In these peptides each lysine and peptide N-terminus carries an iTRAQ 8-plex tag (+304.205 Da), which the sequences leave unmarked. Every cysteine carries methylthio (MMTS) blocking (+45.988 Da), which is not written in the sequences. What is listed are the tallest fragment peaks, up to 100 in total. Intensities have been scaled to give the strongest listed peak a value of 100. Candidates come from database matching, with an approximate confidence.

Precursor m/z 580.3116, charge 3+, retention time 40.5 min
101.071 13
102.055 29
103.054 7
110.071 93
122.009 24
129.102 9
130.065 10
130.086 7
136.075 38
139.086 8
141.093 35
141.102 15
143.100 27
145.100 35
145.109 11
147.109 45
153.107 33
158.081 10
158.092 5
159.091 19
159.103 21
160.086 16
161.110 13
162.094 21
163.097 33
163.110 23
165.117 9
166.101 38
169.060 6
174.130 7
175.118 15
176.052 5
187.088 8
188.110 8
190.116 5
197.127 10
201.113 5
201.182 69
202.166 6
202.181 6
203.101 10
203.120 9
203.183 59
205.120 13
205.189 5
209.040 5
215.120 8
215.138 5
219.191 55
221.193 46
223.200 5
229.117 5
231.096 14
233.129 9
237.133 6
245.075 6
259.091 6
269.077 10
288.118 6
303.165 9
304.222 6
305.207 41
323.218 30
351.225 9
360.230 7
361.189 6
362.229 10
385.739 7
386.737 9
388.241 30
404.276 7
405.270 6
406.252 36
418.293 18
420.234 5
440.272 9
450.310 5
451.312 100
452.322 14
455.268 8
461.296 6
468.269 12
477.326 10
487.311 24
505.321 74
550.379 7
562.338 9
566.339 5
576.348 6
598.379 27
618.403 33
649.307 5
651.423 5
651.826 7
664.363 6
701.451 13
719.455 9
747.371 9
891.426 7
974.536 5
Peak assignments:
- 102.055: imm(E)
- 305.207: intact tag
- 406.252: b1
- 451.312: y1
- 477.326: a2
- 487.311: b2-H2O
- 505.321: b2
- 598.379: y2
- 618.403: b3
- 719.455: b4
- 747.371: y3
- 891.426: y5
- 974.536: b7-H2O
Best match: TVITEGSCFK - 99%
Chemical formula: C62[13C]14H127N17[15N]2O22S2 | Calculated mass: 1737.9255 Da | Explained intensity: 23% | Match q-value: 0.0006 | Measured neutral mass: 1737.913 Da

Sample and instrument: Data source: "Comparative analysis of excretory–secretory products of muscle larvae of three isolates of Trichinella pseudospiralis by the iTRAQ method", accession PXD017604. Sample from Trichinella pseudospiralis. Protease for the digest: trypsin. Tandem mass spectra were obtained on Q Exactive.